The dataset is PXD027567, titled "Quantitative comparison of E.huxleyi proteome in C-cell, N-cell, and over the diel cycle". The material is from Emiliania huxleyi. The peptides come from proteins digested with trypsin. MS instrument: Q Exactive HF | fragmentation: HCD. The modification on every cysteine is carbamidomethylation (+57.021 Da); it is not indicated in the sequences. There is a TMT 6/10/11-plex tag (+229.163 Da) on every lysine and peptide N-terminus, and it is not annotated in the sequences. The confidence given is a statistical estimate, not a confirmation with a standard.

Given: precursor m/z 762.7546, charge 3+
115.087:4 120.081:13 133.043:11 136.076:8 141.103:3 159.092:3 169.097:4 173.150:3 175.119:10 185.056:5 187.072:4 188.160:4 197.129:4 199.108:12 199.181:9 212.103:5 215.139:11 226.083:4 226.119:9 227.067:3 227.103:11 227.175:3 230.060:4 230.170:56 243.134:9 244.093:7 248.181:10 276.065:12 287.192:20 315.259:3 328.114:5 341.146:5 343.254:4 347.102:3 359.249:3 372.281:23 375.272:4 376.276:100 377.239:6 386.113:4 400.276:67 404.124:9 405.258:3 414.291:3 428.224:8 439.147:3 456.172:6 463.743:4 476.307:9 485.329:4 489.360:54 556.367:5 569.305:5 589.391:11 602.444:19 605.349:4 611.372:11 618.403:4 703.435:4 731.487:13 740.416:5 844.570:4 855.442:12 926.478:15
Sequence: GIPNEDACDQLIELIK, secure, 99%
Mods: only the fixed ones
Calculated monoisotopic mass: 2285.2343 Da
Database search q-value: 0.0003
Precursor neutral mass: 2285.242 Da
Order not shown by the fragments: P3-N4, C8-L11
Explained peaks:
133.043  imm. C(cam)
187.072  DA internal
199.181  LI-CO internal
212.103  PN internal
215.139  IE-CO internal
226.083  NE-H2O internal
227.175  LI internal
230.170  intact tag
243.134  IE internal
244.093  NE internal
276.065  CD internal
287.192  b1+
341.146  PNE internal
347.102  DAC internal
359.249  y1-NH3+
372.281  a2+
376.276  y1+
400.276  b2+
404.124  CDQ internal
456.172  PNED internal
489.360  y2+
602.444  y3+
611.372  b4+
731.487  y4+
740.416  b5+
844.570  y5+
855.442  b6+
926.478  b7+